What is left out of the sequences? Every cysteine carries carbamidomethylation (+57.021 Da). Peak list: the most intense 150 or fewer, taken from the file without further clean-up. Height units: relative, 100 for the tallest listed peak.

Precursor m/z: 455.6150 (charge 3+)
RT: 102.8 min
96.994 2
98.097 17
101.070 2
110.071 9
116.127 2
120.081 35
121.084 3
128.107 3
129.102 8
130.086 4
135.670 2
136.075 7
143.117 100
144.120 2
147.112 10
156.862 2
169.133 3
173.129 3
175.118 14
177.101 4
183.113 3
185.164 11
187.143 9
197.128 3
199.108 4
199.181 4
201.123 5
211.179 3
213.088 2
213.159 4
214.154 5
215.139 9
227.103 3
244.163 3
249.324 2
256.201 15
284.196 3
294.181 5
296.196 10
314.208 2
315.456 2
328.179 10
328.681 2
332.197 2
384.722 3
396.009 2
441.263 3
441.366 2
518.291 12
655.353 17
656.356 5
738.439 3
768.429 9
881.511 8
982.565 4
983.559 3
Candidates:
1. GTGRPSVLLLPVR (very likely, 85%)
Chemical formula: C61H109N19O16
Calculated monoisotopic mass: 1363.8300 Da
Mass error: -5.0 ppm
Bonds covered: 4 of 12
Protein match: NADH dehydrogenase [ubiquinone] iron-sulfur protein 3, mitochondrial (NDUFS3, O75489)
Position in protein: 23-35
Annotated peaks: 175.118 y1, 328.179 b7++, 328.681 b7++ iso1, 384.722 b8++, 441.263 b9++, 655.353 b7, 656.356 b7 iso1, 768.429 b8, 881.511 b9

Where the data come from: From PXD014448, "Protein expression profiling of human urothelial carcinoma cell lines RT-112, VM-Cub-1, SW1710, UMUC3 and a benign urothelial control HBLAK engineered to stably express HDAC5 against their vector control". Taxon: Homo sapiens. Conditions of this sample: strain: UM-UC-3; material: cultured cells; genotype: empty vector control; health: urothelial carcinoma; medium: DMEM GlutaMAX with 10% fetal calf serum. Enzymatic digestion was performed using trypsin. Peptides were fragmented with HCD and the spectra were recorded on Q Exactive.